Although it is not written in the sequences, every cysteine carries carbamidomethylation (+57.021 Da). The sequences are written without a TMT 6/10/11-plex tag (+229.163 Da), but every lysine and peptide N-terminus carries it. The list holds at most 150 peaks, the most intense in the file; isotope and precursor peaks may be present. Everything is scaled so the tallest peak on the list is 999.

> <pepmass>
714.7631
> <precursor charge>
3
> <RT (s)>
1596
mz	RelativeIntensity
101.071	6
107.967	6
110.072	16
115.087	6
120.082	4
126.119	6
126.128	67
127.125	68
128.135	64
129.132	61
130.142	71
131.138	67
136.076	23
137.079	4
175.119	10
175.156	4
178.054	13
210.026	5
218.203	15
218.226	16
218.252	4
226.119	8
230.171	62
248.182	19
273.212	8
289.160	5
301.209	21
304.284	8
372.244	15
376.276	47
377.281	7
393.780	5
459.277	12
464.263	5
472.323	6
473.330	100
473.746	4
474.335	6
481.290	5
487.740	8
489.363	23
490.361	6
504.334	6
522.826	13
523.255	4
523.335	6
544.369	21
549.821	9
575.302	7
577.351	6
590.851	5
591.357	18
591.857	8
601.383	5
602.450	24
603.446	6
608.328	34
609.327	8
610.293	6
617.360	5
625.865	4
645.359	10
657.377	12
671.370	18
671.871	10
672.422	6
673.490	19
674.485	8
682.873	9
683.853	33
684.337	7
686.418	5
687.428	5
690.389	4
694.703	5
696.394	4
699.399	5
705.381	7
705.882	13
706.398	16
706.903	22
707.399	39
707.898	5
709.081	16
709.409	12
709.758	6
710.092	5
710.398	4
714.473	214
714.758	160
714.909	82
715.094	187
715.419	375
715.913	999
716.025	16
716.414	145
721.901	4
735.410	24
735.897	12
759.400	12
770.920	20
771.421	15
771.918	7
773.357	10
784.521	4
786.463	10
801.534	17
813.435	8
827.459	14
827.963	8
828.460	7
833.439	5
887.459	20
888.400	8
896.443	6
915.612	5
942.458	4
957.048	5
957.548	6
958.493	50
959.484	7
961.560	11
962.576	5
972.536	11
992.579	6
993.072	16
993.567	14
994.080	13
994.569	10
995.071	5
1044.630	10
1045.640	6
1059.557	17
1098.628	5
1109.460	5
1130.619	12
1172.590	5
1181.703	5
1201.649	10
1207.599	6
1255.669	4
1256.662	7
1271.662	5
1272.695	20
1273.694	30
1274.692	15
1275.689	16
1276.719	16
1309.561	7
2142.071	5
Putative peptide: KNITEHCQALIK
Probability: 99%
Elemental formula: C86[13C]12H167N22[15N]3O25S
Intensity explained: 29%
Residues whose order the peaks leave open: K1-T4
Annotated peaks: 101.071 Imm-Q | 110.072 Imm-H | 126.119 reporter ion | 126.128 reporter ion | 127.125 reporter ion | 128.135 reporter ion | 129.132 reporter ion | 130.142 reporter ion | 131.138 reporter ion | 230.171 cleaved tag | 376.276 y1 | 377.281 y1 iso1 | 481.290 y6++ | 489.363 y2 | 522.826 b5++ | 549.821 y7++ | 591.357 b6++ | 591.857 b6++ iso1 | 602.450 y3 | 671.370 b7++ | 671.871 b7++ iso1 | 673.490 y4 | 709.081 precursor-NH3+++ | 714.758 precursor+++ | 715.094 precursor+++ iso1 | 735.410 b8++ | 770.920 b9++ | 771.421 b9++ iso1 | 771.918 b9++ iso2 | 784.521 y5-NH3 | 801.534 y5 | 827.459 b10++ | 827.963 b10++ iso1 | 828.460 b10++ iso2 | 915.612 b4 | 961.560 y6 | 1044.630 b5 | 1045.640 b5 iso1 | 1098.628 y7 | 1181.703 b6

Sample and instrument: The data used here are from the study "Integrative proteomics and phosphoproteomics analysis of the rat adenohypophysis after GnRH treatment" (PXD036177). Taxonomy: Rattus norvegicus. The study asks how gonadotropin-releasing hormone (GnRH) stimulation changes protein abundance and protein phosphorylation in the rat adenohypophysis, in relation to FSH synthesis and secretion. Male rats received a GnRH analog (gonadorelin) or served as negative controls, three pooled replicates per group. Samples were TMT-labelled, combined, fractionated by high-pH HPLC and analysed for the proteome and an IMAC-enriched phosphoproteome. The sample: material: adenohypophysis; multiplexed conditions: negative control and GnRH (gonadorelin) treated. Enzyme used for proteolysis: trypsin. Fragmentation was carried out by HCD, with Q Exactive HF as the instrument.